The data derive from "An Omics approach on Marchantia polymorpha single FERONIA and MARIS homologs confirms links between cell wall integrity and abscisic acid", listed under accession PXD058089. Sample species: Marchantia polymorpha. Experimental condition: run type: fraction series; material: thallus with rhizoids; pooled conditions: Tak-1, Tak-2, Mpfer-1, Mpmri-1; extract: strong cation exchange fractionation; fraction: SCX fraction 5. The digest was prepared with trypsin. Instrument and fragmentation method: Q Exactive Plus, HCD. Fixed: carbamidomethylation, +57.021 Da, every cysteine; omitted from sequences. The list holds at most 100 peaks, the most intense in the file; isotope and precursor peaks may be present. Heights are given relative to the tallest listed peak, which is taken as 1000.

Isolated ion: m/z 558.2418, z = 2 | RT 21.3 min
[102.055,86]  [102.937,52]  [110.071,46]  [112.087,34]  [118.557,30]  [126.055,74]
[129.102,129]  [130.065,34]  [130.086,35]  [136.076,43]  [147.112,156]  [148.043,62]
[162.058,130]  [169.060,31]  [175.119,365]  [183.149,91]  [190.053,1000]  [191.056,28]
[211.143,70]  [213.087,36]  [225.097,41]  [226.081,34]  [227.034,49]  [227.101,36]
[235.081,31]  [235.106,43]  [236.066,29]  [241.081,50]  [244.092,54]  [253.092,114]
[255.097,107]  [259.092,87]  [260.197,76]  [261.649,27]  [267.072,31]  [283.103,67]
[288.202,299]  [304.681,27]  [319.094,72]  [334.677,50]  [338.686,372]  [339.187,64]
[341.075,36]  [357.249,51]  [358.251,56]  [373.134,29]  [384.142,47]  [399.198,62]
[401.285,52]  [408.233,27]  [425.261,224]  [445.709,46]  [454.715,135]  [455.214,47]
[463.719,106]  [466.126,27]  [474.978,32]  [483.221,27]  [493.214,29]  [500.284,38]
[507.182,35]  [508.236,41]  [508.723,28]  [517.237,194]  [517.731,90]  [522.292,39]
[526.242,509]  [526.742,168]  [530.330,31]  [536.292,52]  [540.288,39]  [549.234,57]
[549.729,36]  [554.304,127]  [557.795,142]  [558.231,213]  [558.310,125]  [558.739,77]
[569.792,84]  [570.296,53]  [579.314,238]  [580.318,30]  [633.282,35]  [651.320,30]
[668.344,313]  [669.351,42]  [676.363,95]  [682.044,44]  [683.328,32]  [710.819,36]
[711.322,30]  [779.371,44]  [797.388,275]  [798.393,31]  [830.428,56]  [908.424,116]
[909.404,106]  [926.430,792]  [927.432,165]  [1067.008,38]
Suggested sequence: [+42.0106]-M[+15.9949]EENEHLR, probability 0.99
Backbone bonds with an ion: 7 of 7 | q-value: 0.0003 | Measured neutral mass: 1114.469 Da | Order not shown by the fragments: none
Annotated peaks: 175.119 = y1 +R; 288.202 = y2 +L; 425.261 = y3 +H; 554.304 = y4 +E; 668.344 = y5 +N; 334.677 = y5 2+; 797.388 = y6 +E; 399.198 = y6 2+; 926.430 = y7 +E; 463.719 = y7 2+; 190.053 = b1 +[+42.0106]-M[+15.9949]; 319.094 = b2 +E; 408.233 = y3-NH3; 536.292 = y4-H2O; 651.320 = y5-NH3; 779.371 = y6-H2O; 908.424 = y7-H2O; 909.404 = y7-NH3; 454.715 = y7-H2O 2+; 255.097 = b2-CH4SO; 384.142 = b3-CH4SO; 162.058 = a1; 526.242 = p-CH4SO 2+; 549.234 = p-H2O 2+; 549.729 = p-NH3 2+; 226.081 = internal-EN-H2O; 241.081 = internal-EE-H2O; 244.092 = internal-EN; 259.092 = internal-EE; 373.134 = internal-EEN; 102.055 = immonium E; 110.071 = immonium H; 112.087 = immonium R-NH3; 191.056 = b1 isotope; 455.214 = y7-H2O 2+ isotope; 526.742 = p-CH4SO 2+ isotope; 669.351 = y5 isotope; 798.393 = y6 isotope; 927.432 = y7 isotope